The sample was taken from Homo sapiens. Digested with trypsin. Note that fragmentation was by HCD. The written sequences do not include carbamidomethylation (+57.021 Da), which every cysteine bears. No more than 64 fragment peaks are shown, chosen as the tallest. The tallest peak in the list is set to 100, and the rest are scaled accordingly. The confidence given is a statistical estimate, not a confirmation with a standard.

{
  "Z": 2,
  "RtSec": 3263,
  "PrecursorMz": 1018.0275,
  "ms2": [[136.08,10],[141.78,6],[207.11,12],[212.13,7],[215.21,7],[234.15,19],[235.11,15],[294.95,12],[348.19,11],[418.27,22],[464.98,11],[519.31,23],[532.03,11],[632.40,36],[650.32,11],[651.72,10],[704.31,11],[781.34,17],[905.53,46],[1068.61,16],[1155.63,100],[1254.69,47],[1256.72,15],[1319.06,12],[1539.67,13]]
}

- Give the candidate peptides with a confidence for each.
  * YAISSQMVSYSSVLTAISK [99%]

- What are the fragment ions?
  1155.63: y11, 1254.69: y12, 905.53: y9, 632.40: y6, 519.31: y5, 418.27: y4, 234.15: y2, 235.11: b2, 207.11: a2, 348.19: b3, 650.32: b6, 136.08: Imm-Y

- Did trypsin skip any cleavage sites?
  None present.